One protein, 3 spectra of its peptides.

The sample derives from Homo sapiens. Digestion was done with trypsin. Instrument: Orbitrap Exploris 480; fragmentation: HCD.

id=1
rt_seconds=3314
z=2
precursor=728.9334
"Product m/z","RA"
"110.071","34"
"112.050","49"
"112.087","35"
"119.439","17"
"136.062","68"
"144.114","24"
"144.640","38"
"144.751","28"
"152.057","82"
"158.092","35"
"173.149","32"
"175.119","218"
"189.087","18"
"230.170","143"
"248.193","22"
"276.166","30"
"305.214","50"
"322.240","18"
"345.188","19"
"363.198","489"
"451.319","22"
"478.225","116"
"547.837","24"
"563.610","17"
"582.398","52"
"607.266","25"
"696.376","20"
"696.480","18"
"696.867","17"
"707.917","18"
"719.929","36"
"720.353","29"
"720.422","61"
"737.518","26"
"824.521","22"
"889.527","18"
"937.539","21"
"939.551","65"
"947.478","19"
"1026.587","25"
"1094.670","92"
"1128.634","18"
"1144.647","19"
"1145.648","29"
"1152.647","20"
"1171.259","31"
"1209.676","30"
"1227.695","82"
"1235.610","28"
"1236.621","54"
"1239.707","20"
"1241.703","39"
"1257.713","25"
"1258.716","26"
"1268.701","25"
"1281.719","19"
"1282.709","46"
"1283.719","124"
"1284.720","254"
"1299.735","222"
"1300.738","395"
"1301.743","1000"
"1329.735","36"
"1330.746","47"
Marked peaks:
m/z 175.119: y_1
m/z 276.166: y_2
m/z 363.198: y_3
m/z 478.225: y_4
m/z 607.266: y_5
m/z 720.353: y_6
m/z 737.518: b_1
m/z 1094.670: b_4
m/z 547.837: b_4++
m/z 158.092: y_1-NH3
m/z 345.188: y_3-H2O
m/z 719.929: p-H2O++
m/z 720.422: p-NH3++
m/z 112.087: imm. R-NH3
m/z 305.214: tag ion
Best candidate: (+304.21)-K(+304.21)LEDSTR (prob. 99%)

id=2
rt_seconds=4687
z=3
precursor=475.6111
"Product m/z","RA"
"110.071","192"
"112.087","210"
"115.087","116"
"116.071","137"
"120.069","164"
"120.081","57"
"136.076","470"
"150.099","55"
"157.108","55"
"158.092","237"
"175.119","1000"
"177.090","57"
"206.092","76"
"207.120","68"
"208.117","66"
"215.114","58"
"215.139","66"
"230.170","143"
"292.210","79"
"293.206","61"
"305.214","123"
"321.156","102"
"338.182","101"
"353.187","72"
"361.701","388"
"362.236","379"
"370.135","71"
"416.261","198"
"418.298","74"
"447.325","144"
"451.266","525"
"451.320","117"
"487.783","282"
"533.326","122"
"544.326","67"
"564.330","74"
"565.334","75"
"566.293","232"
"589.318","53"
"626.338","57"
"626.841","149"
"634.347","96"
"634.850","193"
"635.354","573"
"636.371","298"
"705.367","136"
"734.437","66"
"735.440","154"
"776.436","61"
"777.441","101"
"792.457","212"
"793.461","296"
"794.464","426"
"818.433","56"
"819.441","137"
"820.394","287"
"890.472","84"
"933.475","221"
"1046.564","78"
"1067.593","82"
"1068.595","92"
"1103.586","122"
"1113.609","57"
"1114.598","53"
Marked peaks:
m/z 175.119: y_1
m/z 338.182: y_2
m/z 451.266: y_3
m/z 566.293: y_4
m/z 361.701: y_5++
m/z 362.236: b_1
m/z 487.783: b_6++
m/z 544.326: b_7++
m/z 157.108: y_1-H2O
m/z 158.092: y_1-NH3
m/z 321.156: y_2-NH3
m/z 705.367: y_5-NH3
m/z 353.187: y_5-NH3++
m/z 820.394: y_6-NH3
m/z 933.475: y_7-NH3
m/z 1046.564: y_8-NH3
m/z 447.325: a_2
m/z 112.087: imm. R-NH3
m/z 136.076: imm. Y
m/z 305.214: tag ion
Best candidate: (+304.21)-GLIDRDLYR (prob. 99%)

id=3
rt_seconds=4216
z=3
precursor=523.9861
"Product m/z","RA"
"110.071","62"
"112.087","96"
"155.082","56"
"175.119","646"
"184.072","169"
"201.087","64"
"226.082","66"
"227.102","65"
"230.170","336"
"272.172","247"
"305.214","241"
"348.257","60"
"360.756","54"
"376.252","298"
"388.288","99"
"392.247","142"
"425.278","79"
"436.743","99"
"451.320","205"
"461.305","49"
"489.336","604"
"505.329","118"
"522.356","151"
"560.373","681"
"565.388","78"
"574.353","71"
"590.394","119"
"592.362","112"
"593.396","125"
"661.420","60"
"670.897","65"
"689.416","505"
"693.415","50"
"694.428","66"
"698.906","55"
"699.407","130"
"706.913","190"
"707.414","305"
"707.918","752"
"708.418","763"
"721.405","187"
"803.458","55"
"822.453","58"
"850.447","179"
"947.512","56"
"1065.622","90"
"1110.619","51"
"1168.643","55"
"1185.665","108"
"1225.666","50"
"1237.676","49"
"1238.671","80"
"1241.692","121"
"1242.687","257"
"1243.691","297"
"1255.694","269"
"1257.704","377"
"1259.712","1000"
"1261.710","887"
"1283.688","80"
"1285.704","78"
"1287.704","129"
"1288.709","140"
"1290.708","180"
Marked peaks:
m/z 175.119: y_1
m/z 360.756: y_3++
m/z 425.278: y_4++
m/z 1065.622: y_6
m/z 392.247: b_1
m/z 505.329: b_2
m/z 592.362: b_3
m/z 721.405: b_4
m/z 850.447: b_5
m/z 590.394: y_2-NH3
m/z 574.353: b_3-H2O
m/z 689.416: b_7-H2O++
m/z 822.453: a_5
m/z 112.087: imm. R-NH3
m/z 305.214: tag ion
Best candidate: (+304.21)-SLSEEIK(+304.21)R (prob. 98%)

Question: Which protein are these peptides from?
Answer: Desmoplakin (DSP, P15924).